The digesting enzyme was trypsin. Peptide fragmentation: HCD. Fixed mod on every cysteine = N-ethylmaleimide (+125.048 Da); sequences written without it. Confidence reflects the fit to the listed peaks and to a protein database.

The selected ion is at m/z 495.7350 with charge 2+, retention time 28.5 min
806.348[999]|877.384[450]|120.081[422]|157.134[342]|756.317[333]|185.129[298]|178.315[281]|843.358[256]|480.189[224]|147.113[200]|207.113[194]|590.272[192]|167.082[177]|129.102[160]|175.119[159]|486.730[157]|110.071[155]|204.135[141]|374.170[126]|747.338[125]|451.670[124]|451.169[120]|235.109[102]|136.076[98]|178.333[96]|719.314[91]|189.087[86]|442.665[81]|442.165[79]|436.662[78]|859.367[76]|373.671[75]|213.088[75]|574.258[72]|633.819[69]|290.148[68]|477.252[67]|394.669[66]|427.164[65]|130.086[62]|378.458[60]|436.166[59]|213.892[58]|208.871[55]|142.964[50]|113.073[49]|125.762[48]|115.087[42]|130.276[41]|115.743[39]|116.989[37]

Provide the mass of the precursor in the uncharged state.
989.455 Da, calculated as (m/z − 1.00728) × 2.

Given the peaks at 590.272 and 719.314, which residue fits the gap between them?
The gap comes to 129.042. The residue that fits is glutamate (E), residue mass 129.043.

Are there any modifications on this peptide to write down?
No.

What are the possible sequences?
LASENWDR
Conf.: secure, 99%

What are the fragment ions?
a2 (157.134), y1 (175.119), b2 (185.129), y2 (290.148), y6-18^2+ (394.669), prec-18^2+ (486.730), y4 (590.272), y5 (719.314), y6 (806.348), y7-18 (859.367), y7 (877.384)

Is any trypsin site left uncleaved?
None were missed.